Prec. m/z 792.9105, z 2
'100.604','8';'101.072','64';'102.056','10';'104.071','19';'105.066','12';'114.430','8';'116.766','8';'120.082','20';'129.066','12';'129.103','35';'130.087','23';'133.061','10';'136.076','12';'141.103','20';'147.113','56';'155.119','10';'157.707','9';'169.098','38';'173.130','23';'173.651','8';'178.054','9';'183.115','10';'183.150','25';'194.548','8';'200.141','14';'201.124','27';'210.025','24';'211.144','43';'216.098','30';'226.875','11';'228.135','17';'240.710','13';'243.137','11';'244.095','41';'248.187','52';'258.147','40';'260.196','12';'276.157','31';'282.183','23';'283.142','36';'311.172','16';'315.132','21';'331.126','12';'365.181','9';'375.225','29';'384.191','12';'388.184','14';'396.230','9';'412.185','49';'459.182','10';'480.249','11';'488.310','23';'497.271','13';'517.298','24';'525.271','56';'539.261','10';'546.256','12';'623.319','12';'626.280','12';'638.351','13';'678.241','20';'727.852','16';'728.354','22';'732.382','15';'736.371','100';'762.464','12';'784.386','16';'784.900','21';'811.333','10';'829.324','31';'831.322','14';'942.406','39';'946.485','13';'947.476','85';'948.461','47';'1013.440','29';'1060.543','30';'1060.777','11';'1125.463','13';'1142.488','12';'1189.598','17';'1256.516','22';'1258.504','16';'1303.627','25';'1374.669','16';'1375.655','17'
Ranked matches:
1) IPANEISQEDLVEK, 99%
PTMs: none; Molecular formula: C68H113N17O26; Matched intensity: 49%; Cleavages seen: 11 of 13; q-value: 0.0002; Protein match: Uncharacterized protein (AXG93_1712s1140, A0A176W166); Species: Marchantia polymorpha; Observed mass: 1583.806 Da; Residues the ladder does not order: S7-Q8, E9-D10
Marked peaks: {"imm. Q": 101.072, "imm. E": 102.056, "y1-H2O": 129.103, "y1-NH3": 130.087, "y1": 147.113, "a2": 183.150, "b2": 211.144, "y2-H2O": 258.147, "y2": 276.157, "b3": 282.183, "internal-PAN": 283.142, "internal-ANE": 315.132, "y3": 375.225, "b4": 396.230, "internal-PANE": 412.185, "y4": 488.310, "a5": 497.271, "b5": 525.271, "b6": 638.351, "y13-NH3++": 727.852, "y13-NH3++ isotope": 728.354, "y6": 732.382, "y13++": 736.371, "parent-NH3++": 784.386, "y8": 947.476, "y9": 1060.543, "y10": 1189.598, "y11": 1303.627, "y12": 1374.669}

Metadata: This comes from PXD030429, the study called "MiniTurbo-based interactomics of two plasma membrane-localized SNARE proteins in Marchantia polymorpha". Taxon: Marchantia polymorpha. Digested with trypsin. Spectra from Q Exactive, fragmentation method HCD.